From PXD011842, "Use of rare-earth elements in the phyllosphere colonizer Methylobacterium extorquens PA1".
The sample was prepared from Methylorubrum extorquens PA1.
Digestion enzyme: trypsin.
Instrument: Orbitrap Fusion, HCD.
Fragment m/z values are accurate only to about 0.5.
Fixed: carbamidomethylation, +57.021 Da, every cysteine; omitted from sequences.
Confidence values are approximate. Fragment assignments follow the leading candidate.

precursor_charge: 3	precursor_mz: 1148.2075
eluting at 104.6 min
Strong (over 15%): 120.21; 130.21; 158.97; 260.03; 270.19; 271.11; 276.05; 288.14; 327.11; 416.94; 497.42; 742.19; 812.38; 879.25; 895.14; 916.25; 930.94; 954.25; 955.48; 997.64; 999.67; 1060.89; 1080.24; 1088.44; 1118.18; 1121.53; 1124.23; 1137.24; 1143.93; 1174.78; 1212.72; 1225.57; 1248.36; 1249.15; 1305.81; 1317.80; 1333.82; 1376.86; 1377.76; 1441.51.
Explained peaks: 276.05 is y(2) | 1088.44 is y(9) | 1225.57 is y(10) | 895.14 is y(15)^2 | 1060.89 is y(18)^2 | 1118.18 is y(19)^2 | 1174.78 is y(20)^2 | 1248.36 is y(21)^2 | 1376.86 is y(24)^2 | 288.14 is b(2) | 1080.24 is y(28)-H2O^3 | 270.19 is b(2)-H2O | 1305.81 is b(11)-H2O | 260.03 is a(2) | 120.21 is immonium F | 158.97 is immonium W
Candidates:
1) WTFQQSGLFLDFLAGNQTYHCTPWGNPTR (90%)
Calculated monoisotopic mass: 3441.5989 Da; Matched intensity: 49%; Bonds covered: 10 of 28; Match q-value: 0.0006; Residues the ladder does not order: W1-T2, F3-Q5, S6-L8, F12-A14, G15-Y19, C21-P27, T28-R29